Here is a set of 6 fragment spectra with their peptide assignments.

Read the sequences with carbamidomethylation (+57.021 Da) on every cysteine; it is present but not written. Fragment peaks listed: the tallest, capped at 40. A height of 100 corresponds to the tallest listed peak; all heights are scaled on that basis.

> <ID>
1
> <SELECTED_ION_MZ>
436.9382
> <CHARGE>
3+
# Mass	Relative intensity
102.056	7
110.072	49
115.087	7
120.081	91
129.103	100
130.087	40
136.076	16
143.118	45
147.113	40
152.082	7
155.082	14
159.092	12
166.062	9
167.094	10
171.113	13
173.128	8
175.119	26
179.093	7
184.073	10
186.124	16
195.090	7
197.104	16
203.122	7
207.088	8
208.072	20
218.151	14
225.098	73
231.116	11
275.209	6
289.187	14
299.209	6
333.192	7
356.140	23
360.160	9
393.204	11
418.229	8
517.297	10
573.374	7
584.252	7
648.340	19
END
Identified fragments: 147.113 -> y1 +K, 275.209 -> y2 +K, 573.374 -> y5 +ANI, 171.113 -> b2 +GL, 129.103 -> y1-H2O, 130.087 -> y1-NH3, 143.118 -> a2
Match: GLNPGLAIANIKK, probability 0.90
Molecular formula: C59H105N17O16
Precursor error: +0.2 ppm
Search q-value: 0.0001
Species: Neurospora crassa
Order not shown by the fragments: G1-L2, N3-I8, A9-I11

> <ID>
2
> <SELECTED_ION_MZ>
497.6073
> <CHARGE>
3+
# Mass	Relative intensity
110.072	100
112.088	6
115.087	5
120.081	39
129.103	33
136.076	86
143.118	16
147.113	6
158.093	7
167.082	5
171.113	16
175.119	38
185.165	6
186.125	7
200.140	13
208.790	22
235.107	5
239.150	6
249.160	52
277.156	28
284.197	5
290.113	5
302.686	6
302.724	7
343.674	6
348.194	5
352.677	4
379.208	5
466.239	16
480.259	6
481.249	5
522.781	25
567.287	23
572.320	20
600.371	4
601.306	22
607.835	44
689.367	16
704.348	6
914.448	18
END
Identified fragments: 175.119 -> y1 +R, 601.306 -> y6, 379.208 -> y7²⁺ +R, 466.239 -> y9²⁺ +SS, 522.781 -> y10²⁺ +I, 572.320 -> y11²⁺ +V, 607.835 -> y12²⁺ +A, 689.367 -> y13²⁺ +Y, 277.156 -> b2 +LY, 348.194 -> b3 +A, 158.093 -> y1-NH3, 914.448 -> y9-NH3, 249.160 -> a2, 143.118 -> internal AV-CO, 171.113 -> internal AV, 235.107 -> internal YA, 284.197 -> internal AVI, 112.088 -> immonium R-NH3, 136.076 -> immonium Y
Match: LYAVISSRPGQSGR, probability 0.99
Molecular formula: C64H107N21O20
Precursor error: -0.0 ppm
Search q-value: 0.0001
Species: Neurospora crassa
Order not shown by the fragments: P9-G13

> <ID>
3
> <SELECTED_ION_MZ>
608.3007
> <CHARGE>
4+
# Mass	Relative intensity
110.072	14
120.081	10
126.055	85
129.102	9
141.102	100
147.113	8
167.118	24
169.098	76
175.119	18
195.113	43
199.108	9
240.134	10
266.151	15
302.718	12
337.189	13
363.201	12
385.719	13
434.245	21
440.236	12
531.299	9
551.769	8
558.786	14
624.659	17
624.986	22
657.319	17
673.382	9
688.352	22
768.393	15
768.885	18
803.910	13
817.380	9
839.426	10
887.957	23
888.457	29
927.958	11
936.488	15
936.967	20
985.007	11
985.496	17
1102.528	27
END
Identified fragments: 175.119 -> y1 +R, 440.236 -> y3 +HQ, 688.352 -> y5 +TF, 1102.528 -> y9, 551.769 -> y9²⁺, 817.380 -> y13²⁺, 657.319 -> y17³⁺, 169.098 -> b2 +AP, 266.151 -> b3 +P, 363.201 -> b4 +P, 768.393 -> y13-H3PO4²⁺, 803.910 -> y14-H3PO4²⁺, 839.426 -> y15-H3PO4²⁺, 887.957 -> y16-H3PO4²⁺, 936.488 -> y17-H3PO4²⁺, 985.007 -> y18-H3PO4²⁺, 141.102 -> a2, 167.118 -> internal PP-CO, 195.113 -> internal PP, 199.108 -> internal PT, 240.134 -> internal PAA, 337.189 -> internal PPAA, 110.072 -> immonium H, 120.081 -> immonium F, 888.457 -> y16-H3PO4²⁺ M+1
Match: APPPPPPAAPPRT[+79.9663]PTTDTFHQR selected as M+1, probability 0.90
Molecular formula: C106H162N31O33P
Order not shown by the fragments: A1-P2, P6-A9, P10-T13, P14-D17, T18-F19, H20-Q21

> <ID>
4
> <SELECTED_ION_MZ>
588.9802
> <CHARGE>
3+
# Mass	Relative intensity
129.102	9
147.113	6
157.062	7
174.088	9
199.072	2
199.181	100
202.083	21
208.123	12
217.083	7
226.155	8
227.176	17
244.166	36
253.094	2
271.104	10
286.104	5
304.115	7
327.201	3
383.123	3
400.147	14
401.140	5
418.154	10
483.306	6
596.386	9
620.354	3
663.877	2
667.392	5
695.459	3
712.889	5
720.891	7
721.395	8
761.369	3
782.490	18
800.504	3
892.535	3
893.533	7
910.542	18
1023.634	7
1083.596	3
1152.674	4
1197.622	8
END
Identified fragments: 147.113 -> y1 +K, 244.166 -> y2 +P, 227.176 -> b2 +LI, 129.102 -> y1-H2O, 226.155 -> y2-H2O, 327.201 -> y3-H3PO4, 483.306 -> y4-H3PO4, 596.386 -> y5-H3PO4, 695.459 -> y6-H3PO4, 782.490 -> y7-H3PO4, 910.542 -> y8-H3PO4, 1023.634 -> y9-H3PO4, 1152.674 -> y10-H3PO4, 620.354 -> y11-H3PO4²⁺, 663.877 -> y12-H3PO4²⁺, 720.891 -> y13-H3PO4²⁺, 761.369 -> y13-NH3²⁺, 199.181 -> a2, 174.088 -> internal NS-CO, 199.072 -> internal SE-H2O, 202.083 -> internal NS, 217.083 -> internal SE, 286.104 -> internal SSE-H2O, 304.115 -> internal SSE, 418.154 -> internal NSSE, 721.395 -> y13-H3PO4²⁺ M+1
Match: LINSSEIQSVLRT[+79.9663]PK, probability 0.99
Molecular formula: C73H130N21O27P
Precursor error: +0.3 ppm
Species: Neurospora crassa
Order not shown by the fragments: N3-T13

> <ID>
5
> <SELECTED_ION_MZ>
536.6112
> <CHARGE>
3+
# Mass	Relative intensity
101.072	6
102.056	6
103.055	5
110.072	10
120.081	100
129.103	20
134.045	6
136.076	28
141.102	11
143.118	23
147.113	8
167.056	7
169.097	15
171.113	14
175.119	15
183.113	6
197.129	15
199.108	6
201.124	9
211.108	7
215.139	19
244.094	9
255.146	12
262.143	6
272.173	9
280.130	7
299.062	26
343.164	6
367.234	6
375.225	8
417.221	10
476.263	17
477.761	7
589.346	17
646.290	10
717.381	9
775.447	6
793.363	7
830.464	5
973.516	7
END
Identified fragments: 175.119 -> y1 +R, 417.221 -> y3 +NQ, 646.290 -> y5 +ND, 793.363 -> y6 +F, 171.113 -> b2 +AV, 367.234 -> b4-H2O, 143.118 -> a2, 141.102 -> internal PA-CO, 169.097 -> internal PA, 183.113 -> internal TV-H2O, 197.129 -> internal VP, 201.124 -> internal TV, 215.139 -> internal IT, 101.072 -> immonium Q, 120.081 -> immonium F, 136.076 -> immonium Y
Match: AVITVPAYFNDNQR, probability 0.90
Molecular formula: C72H110N20O22
Precursor error: +0.9 ppm
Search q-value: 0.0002
Species: Neurospora crassa
Order not shown by the fragments: A1-V2, I3-Y8, N10-D11, N12-Q13

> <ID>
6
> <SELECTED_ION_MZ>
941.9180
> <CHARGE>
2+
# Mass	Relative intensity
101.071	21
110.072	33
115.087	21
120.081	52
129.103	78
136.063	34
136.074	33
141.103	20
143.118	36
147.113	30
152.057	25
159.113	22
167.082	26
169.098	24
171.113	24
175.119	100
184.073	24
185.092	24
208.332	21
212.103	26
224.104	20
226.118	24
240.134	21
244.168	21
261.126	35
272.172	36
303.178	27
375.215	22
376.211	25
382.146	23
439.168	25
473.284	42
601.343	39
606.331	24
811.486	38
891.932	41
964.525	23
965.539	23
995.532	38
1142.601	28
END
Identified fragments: 175.119 -> y1 +R, 303.178 -> y2 +Q, 473.284 -> y4 +AV, 601.343 -> y5 +Q, 811.486 -> y7 +PI, 995.532 -> y9-H3PO4, 1142.601 -> y10-H3PO4, 382.146 -> b7-H2O, 439.168 -> b8-H2O, 101.071 -> immonium Q, 120.081 -> immonium F
Match: GGGGGGGGWFDS[+79.9663]PIQAVQR, probability 0.90
Molecular formula: C78H116N25O28P
Precursor error: +2.9 ppm
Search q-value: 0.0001
Species: Neurospora crassa
Order not shown by the fragments: G1-S12, P13-I14, A16-V17

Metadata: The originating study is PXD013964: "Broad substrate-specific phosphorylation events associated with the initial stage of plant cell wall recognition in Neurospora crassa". Organism(s): Neurospora crassa. The digest was prepared with trypsin. MS instrument: Q Exactive.